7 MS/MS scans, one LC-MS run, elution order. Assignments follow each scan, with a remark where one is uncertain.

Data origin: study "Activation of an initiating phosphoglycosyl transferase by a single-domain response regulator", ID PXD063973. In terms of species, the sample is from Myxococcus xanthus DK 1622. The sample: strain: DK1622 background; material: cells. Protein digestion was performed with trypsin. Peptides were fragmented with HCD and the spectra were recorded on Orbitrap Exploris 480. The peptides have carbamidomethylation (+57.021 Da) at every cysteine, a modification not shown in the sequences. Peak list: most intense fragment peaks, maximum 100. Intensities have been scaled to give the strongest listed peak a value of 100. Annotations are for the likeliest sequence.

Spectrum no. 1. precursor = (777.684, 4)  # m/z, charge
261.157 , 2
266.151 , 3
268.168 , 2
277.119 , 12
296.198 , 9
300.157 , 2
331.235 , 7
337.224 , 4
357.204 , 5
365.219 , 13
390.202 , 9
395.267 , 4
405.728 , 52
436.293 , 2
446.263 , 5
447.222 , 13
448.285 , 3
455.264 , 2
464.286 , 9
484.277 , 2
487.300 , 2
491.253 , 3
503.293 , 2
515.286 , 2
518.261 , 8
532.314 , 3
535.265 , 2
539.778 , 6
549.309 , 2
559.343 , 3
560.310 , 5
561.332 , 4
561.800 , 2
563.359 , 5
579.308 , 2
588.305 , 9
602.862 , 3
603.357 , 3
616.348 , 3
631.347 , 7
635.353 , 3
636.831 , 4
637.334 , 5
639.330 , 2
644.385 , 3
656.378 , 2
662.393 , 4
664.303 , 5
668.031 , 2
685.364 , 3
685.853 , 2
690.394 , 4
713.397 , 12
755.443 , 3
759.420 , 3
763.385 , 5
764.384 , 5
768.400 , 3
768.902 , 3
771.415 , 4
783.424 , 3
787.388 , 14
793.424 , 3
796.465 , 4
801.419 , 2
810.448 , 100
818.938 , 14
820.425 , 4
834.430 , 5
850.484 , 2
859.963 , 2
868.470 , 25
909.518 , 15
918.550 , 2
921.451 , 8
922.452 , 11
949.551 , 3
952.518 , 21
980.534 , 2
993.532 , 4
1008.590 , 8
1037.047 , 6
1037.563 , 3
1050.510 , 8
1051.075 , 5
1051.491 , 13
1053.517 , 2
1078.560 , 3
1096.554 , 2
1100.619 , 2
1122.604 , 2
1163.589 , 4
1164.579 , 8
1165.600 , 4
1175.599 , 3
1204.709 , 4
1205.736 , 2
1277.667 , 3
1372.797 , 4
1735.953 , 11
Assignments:
mz,ion
810.448,y8+
405.728,y8++
868.470,b17++
952.518,b19++
909.518,y9+
818.938,b16++
787.388,b7+
365.219,int(PPVA)
713.397,y7+
1735.953,b17+
464.286,int(PPVAV)
296.198,int(PVV)
588.305,b11++
1008.590,y10+
539.778,b10++
446.263,y9-H2O++
563.359,int(PAPVVV)
357.204,y7++
637.334,b12++ iso1
636.831,b12++
1204.709,y12+
395.267,int(PVVV)
1372.797,y14+
685.364,b13++
1175.599,b11+
602.862,y12++
491.253,b9++
793.424,y8-NH3+
266.151,int(PAP)
616.348,y6+
1078.560,b10+
783.424,b15++
487.300,y5+
918.550,y19++
859.963,b17-NH3++
455.264,y9++
579.308,b11-H2O++
300.157,y6-NH3++
268.168,int(PVA)
Matches:
1) GQSMVQRPPPPPPPVAVPAPVVVPPEVAAAR | almost certain, 99%
Elemental formula: C142H231N39O37S
Monoisotopic mass: 3106.7114 Da
Observed mass: 3106.707 Da
Cleavage: one end was not made by the enzyme

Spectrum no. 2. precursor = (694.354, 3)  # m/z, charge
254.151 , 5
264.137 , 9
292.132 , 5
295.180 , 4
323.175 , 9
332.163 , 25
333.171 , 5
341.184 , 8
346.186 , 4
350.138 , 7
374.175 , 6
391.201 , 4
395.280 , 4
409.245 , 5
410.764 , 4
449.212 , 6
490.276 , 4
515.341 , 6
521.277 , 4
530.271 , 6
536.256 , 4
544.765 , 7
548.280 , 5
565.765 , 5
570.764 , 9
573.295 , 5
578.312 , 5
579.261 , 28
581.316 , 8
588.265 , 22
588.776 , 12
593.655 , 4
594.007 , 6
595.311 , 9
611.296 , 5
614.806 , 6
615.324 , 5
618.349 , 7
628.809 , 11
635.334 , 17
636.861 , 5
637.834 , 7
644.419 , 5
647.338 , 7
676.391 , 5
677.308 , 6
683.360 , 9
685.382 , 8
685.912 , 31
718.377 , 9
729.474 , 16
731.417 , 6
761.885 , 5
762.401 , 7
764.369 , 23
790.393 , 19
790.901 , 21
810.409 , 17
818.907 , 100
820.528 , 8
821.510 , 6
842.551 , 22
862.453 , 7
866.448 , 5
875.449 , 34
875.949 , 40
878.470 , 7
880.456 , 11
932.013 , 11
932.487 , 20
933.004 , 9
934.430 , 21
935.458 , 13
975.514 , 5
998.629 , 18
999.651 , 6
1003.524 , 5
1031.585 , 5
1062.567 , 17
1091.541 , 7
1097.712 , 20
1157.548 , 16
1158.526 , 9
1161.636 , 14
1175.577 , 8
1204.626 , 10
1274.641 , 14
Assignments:
mz,ion
818.907,y16++
875.949,y17++ iso1
875.449,y17++
332.163,b3+
790.901,y15++ iso1
790.393,y15++
635.334,y5+
810.409,y16-NH3++
718.377,y13++
647.338,y11++
761.885,y14++
866.448,y17-H2O++
578.312,y4+
Matches:
1) SMLIGGSAAPPSLIEGFQQR with a sodium ion in place of a proton (+21.982 Da) (unlocalised) | about even, 40%
2) other | about even, 60%
Observed mass: 2080.040 Da

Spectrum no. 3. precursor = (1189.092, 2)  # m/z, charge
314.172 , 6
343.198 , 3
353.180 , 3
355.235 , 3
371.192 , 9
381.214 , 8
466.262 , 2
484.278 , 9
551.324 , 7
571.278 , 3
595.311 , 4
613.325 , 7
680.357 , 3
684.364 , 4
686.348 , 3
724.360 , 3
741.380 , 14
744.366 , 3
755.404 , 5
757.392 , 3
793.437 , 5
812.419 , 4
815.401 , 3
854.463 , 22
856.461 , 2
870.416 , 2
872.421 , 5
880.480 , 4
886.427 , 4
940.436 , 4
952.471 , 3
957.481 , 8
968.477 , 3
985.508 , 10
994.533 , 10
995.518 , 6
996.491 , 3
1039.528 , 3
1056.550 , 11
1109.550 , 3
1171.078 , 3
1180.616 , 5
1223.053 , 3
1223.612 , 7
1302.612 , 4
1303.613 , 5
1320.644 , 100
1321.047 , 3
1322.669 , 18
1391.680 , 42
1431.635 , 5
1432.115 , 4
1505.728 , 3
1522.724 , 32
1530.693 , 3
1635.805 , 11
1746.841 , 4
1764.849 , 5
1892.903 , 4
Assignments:
mz,ion
1320.644,y13+
1391.680,y14+
1522.724,y15+
854.463,b8+
741.380,b7+
1056.550,b10+
1635.805,y16+
994.533,y10+
985.508,b9+
371.192,b4+
484.278,b5+
381.214,y3+
551.324,y5+
613.325,b6+
1223.612,y12+
314.172,int(AEL)
1303.613,y13-NH3+
793.437,y7+
1892.903,y18+
1746.841,y17-NH3+
595.311,b6-H2O+
880.480,y8+
724.360,b7-NH3+
353.180,b4-H2O+
680.357,y6+
1109.550,y11+
343.198,a4+
968.477,b9-NH3+
1039.528,b10-NH3+
466.262,b5-H2O+
Matches:
1) AVAELEQLMAPNN(deam)GGSLEGLYAK with an M+1 precursor | highly likely, 90%
Elemental formula: C103H166N26O36S
Monoisotopic mass: 2375.1679 Da
Observed mass: 2376.169 Da (M+1 peak)

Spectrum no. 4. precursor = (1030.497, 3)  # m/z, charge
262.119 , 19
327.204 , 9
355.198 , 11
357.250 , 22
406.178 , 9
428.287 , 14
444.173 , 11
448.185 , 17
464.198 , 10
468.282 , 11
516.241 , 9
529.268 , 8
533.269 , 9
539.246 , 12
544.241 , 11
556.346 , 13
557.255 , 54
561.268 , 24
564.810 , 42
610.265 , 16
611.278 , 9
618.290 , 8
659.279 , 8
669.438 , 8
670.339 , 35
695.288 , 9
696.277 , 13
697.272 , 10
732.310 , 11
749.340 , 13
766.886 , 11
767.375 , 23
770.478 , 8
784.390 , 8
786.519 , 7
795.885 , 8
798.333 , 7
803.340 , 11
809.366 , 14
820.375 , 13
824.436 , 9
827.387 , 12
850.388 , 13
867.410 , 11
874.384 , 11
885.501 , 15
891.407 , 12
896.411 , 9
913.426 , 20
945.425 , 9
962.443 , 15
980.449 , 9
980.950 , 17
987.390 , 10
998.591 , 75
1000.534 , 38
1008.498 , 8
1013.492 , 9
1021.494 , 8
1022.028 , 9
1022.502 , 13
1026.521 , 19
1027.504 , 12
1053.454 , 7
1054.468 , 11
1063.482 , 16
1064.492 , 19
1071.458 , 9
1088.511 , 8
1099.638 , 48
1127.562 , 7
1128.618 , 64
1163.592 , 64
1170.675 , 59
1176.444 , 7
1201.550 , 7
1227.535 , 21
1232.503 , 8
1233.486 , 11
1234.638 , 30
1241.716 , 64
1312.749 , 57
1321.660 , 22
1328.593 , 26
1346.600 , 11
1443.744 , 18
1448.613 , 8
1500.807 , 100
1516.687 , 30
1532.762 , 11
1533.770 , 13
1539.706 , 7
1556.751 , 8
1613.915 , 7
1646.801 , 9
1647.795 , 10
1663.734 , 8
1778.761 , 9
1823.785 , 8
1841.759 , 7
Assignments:
mz,ion
1163.592,y10+
557.255,b6+
1000.534,y9+
670.339,b7+
1234.638,y11+
357.250,y3+
1321.660,y12+
913.426,b9+
1026.521,b10+
885.501,y8+
428.287,y4+
556.346,y5+
1533.770,y14+ iso1
539.246,b6-H2O+
766.886,y14++
355.198,int(PSGI)
444.173,b5+
1532.762,y14+
468.282,int(PSGII)
867.410,y17++
1647.795,y16+ iso1
896.411,b9-NH3+
1646.801,y16+
770.478,y7+
669.438,y6+
1008.498,b10-H2O+
784.390,b8+
1088.511,y21++
1201.550,y23-NH3++
1539.706,b16-NH3+
1127.562,b11+
Matches:
1) SDPSGIINELTNNSGGPNSAYDDTLQALPK with an M+1 precursor | highly likely, 95%
Elemental formula: C130H206N36O51
Monoisotopic mass: 3087.4633 Da
Observed mass: 3088.469 Da (M+1 peak)

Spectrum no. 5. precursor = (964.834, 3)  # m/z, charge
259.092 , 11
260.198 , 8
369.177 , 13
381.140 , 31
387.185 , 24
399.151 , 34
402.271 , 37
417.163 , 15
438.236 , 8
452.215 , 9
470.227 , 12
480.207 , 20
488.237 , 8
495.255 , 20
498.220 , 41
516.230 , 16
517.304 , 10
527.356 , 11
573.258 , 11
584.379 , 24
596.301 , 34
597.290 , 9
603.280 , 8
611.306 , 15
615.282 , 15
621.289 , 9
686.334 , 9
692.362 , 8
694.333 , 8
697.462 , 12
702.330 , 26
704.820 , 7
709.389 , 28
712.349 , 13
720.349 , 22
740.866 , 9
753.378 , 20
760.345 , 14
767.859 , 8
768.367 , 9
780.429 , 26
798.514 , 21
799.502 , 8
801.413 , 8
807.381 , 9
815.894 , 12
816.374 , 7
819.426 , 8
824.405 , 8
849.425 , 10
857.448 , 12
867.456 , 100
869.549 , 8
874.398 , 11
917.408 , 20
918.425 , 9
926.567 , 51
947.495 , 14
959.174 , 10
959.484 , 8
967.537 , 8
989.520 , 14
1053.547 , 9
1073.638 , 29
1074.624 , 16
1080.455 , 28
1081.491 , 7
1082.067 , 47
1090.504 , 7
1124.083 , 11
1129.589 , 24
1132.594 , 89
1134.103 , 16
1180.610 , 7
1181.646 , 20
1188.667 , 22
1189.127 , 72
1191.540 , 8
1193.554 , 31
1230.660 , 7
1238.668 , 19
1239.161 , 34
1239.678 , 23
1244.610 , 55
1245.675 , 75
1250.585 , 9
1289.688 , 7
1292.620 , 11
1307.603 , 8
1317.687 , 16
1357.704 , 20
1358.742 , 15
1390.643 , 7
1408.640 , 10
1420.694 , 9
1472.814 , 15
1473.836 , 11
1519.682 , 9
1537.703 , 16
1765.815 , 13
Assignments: none
Matches: no confident match
Observed mass: 2891.480 Da

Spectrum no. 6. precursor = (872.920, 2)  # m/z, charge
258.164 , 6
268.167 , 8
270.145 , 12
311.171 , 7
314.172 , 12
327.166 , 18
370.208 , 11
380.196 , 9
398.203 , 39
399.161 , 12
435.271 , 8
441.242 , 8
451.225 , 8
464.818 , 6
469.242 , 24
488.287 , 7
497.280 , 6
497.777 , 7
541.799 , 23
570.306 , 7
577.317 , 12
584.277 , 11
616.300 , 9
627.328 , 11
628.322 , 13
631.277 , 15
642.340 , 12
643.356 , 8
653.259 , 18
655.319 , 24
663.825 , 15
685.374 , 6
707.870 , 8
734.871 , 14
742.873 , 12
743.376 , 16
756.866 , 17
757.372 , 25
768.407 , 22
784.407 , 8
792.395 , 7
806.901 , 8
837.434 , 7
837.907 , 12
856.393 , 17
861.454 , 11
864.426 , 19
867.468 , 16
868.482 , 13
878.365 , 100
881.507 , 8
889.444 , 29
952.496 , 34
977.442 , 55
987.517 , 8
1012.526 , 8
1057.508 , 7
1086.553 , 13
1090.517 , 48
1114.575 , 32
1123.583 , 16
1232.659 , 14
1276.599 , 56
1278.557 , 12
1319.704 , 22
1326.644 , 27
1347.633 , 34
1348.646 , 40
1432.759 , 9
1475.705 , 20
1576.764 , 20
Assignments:
mz,ion
878.365,y7+
1276.599,y10+
977.442,y8+
1090.517,y9+
1348.646,y11+ iso1
398.203,b5+
1347.633,y11+
1326.644,b13+
655.319,b7+
469.242,b6+
768.407,b8+
1475.705,y13+
327.166,b4+
653.259,y5+
867.468,b9+
270.145,b3+
370.208,a5+
627.328,a7+
380.196,b5-H2O+
451.225,b6-H2O+
441.242,a6+
Matches:
1) APTGAAWLVPQPDWVD + a sodium ion in place of a proton (+21.982 Da) (site open) | highly likely, 90%
Observed mass: 1743.825 Da

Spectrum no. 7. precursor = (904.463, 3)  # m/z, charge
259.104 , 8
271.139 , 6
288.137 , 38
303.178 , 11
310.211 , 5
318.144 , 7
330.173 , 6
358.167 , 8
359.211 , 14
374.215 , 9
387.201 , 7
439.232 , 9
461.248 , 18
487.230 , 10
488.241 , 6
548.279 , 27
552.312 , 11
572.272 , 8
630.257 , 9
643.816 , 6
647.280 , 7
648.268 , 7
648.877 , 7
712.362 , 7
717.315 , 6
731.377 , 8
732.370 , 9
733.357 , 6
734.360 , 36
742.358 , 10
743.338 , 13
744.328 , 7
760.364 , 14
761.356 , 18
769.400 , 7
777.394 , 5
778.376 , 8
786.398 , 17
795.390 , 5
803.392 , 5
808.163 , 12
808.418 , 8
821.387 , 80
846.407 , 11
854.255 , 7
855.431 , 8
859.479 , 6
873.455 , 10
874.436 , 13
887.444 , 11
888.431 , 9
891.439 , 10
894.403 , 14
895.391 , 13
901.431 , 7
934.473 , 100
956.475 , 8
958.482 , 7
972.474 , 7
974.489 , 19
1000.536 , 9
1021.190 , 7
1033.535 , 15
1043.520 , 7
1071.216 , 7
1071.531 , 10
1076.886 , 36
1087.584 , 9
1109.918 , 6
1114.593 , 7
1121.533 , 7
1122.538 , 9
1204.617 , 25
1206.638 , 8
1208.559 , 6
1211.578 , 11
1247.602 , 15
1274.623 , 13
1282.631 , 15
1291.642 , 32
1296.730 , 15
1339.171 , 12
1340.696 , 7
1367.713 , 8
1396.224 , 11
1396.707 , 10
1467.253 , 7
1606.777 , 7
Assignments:
mz,ion
934.473,y9+
821.387,y8+
734.360,y7+
1291.642,y13+
548.279,y6+
1204.617,y12+
974.489,b9-H2O+
461.248,y5+
761.356,b7-NH3+
1033.535,y10+
760.364,b7-H2O+
1274.623,y13-NH3+
874.436,b8-NH3+
303.178,y3+
873.455,b8-H2O+
374.215,y4+
1087.584,b10-H2O+
1206.638,b11+
778.376,b7+
259.104,int(SGN)
1606.777,y16+
387.201,int(ISW)
318.144,b3-H2O+
647.280,b6-H2O+
648.268,b6-NH3+
271.139,int(GNV)
795.390,y16-NH3++
Matches:
1) STFNNTIITITDVSGNVISWSSAGAR | almost certain, 99%
Elemental formula: C117H187N33O41
Monoisotopic mass: 2710.3562 Da
Observed mass: 2710.367 Da
Cleavage: one end was not made by the enzyme